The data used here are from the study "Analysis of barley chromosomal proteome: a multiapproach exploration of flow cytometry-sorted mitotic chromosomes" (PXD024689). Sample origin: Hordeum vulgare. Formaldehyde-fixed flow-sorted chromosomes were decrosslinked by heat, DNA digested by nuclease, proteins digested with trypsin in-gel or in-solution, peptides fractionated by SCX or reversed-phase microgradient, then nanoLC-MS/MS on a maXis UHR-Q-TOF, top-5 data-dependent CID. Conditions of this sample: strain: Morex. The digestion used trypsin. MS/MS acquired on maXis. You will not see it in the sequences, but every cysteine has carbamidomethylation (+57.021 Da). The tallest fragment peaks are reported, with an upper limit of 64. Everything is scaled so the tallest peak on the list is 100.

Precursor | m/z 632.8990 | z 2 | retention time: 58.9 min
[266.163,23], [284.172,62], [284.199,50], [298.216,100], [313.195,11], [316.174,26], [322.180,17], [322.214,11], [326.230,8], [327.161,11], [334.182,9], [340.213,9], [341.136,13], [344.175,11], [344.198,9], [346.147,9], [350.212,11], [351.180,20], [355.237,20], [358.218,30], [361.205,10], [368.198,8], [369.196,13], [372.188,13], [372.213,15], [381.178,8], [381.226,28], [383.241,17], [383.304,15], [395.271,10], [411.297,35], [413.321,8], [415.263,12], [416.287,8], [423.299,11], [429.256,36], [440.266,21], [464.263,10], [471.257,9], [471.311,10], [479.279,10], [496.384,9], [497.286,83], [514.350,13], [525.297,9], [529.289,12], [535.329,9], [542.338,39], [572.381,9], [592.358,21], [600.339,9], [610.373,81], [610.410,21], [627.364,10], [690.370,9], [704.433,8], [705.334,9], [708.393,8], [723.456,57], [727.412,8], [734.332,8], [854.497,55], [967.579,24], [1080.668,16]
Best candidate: ALLLMLLGGVHK
Certainty: 0.99
Molecular formula: C59H105N15O13S | Theoretical neutral mass: 1263.7737 Da | Matched intensity: 56% | Bond coverage: 9 of 11 | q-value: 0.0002 | Residues whose order the peaks leave open: A1-L2, H11-K12
Ions assigned:
mz,ion
298.216,b3
497.286,y5
610.373,y6
284.172,y2
723.456,y7
854.497,y8
284.199,int. LLG
542.338,b5
411.297,b4
358.218,int. LLM
967.579,y9
266.163,y2-H2O
440.266,y4
351.180,int. GGVH
383.241,y3
1080.668,y10
383.304,a4